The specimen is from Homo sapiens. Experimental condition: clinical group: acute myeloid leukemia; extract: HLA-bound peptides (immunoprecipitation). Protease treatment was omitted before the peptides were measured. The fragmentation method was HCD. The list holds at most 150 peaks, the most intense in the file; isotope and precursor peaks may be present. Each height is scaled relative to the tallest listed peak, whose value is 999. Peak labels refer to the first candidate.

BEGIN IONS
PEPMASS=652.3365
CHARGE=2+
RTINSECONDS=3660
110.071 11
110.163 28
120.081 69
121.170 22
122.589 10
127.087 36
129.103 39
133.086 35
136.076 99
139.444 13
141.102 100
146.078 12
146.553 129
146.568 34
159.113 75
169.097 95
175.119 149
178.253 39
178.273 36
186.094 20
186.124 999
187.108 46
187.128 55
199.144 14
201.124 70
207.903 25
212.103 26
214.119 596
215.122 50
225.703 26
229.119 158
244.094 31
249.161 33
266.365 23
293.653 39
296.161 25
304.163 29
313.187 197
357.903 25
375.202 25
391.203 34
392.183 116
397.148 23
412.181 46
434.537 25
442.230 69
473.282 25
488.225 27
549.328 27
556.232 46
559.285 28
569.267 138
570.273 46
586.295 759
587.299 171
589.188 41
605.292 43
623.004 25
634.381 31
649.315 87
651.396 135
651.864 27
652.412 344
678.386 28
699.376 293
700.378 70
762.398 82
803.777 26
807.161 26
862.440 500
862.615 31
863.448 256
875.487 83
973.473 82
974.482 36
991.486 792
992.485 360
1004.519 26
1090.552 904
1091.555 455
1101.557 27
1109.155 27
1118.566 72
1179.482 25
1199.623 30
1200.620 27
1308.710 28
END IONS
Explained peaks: immonium Y 136.076; y1 175.119; a2 186.124; a2 iso1 187.128; internal-VV 199.144; internal-VE-CO 201.124; internal-PN 212.103; b2 214.119; b2 iso1 215.122; internal-VE 229.119; y5²⁺ 293.653; b3-NH3 296.161; y2 304.163; b3 313.187; y3 375.202; internal-VEY 392.183; internal-PNAE 412.181; b4 442.230; y5-NH3 569.267; y5-NH3 iso1 570.273; y5 586.295; y5 iso1 587.299; b5 605.292; y6 699.376; y6 iso1 700.378; y7 862.440; y7 iso1 863.448; y8-H2O 973.473; y8-H2O iso1 974.482; y8 991.486; y8 iso1 992.485; y9 1090.552; y9 iso1 1091.555
Best candidate: NVVEYIPNAER (secure)
PTMs: none | Elemental formula: C57H90N16O19 | Calculated mass: 1302.6568 Da | Precursor error: +1.3 ppm | Intensity explained: 76% | Cleavages seen: 8 of 10 | Protein: Zinc finger protein 507 (ZNF507, Q8TCN5) | Protein positions: 629-639 | Measured neutral mass: 1302.658 Da | Residues the ladder does not order: N1-V2, P7-N8